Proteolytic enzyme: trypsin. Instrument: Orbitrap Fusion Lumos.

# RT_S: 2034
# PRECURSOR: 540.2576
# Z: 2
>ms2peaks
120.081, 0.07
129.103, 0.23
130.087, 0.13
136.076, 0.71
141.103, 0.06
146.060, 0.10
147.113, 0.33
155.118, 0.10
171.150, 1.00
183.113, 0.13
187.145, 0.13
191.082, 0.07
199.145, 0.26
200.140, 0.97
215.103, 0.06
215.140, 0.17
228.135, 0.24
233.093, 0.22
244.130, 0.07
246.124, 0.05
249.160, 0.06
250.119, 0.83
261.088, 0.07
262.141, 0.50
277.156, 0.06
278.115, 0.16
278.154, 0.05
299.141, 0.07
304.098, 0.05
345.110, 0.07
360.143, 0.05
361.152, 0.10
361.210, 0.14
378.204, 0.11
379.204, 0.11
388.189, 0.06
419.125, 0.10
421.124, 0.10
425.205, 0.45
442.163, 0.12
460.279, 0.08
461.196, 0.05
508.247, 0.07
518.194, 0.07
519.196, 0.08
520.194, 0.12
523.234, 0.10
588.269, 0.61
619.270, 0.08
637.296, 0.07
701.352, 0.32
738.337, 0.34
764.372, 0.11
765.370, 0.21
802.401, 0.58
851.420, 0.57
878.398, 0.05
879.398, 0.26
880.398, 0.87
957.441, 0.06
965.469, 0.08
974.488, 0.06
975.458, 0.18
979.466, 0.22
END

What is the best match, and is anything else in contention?
  NYTIYYDK	confident

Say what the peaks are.
129.103 is y1-H2O | 130.087 is y1-NH3 | 136.076 is imm. Y | 147.113 is y1 | 244.130 is y2-H2O | 250.119 is a2 | 261.088 is b2-NH3 | 262.141 is y2 | 278.115 is b2 | 361.152 is b3-H2O | 378.204 is int(YTI) | 425.205 is y3 | 442.163 is int(YYD) | 588.269 is y4 | 637.296 is b5-H2O | 701.352 is y5 | 802.401 is y6 | 965.469 is y7
Likely co-fragmented peptide: NIITEETMK (2+), giving 228.135 is b2 | 278.154 is y2 | 379.204 is y3 | 508.247 is y4 | 738.337 is y6 | 851.420 is y7